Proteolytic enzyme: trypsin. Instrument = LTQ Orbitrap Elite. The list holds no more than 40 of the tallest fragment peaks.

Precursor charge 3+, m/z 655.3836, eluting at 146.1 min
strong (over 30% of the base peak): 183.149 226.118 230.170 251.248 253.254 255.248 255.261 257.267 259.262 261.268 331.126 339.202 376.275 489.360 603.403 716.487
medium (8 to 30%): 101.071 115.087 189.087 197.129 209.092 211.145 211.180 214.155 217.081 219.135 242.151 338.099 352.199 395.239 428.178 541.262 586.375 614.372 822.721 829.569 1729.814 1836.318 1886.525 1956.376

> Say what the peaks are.
y1 = 376.275, y2 = 489.360, y3 = 603.403, y4 = 716.487, y5 = 829.569, b2 = 217.081, b3 = 331.126, b4 = 428.178, b5 = 541.262, y3-NH3 = 586.375, a2 = 189.087, PIQ internal = 339.202, immonium Q = 101.071, whole tag = 230.170

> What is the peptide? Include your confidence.
#1 TDNPIQLQPQLINLK(+229.16) | almost certain, 99%

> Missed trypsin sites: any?
None were missed.